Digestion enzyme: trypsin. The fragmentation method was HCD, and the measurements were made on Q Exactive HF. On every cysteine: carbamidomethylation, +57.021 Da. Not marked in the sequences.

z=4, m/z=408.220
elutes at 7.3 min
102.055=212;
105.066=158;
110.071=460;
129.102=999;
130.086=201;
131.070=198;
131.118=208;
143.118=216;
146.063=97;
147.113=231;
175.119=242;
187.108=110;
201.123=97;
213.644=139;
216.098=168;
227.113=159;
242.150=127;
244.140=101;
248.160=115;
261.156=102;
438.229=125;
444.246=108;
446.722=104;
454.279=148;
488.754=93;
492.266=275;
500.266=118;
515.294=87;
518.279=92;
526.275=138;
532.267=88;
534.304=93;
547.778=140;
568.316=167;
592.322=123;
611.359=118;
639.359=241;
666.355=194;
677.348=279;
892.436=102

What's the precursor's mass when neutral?
Result 1628.851 Da; calc: (m/z − 1.00728) × 4.

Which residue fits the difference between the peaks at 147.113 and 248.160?
The residue matching the gap of 101.047 is threonine (T), residue mass 101.048.

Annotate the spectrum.
102.055 (immonium E), 129.102 (y1-H2O), 130.086 (y1-NH3), 147.113 (y1), 227.113 (b2-NH3), 244.140 (b2), 248.160 (y2), 446.722 (y8++), 454.279 (b4), 568.316 (b5), 611.359 (a6), 639.359 (b6), 677.348 (y6), 892.436 (y8)

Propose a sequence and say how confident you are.
SRPLNAVSQDGKETK - confident

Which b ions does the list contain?
b2, b4, b5 and b6.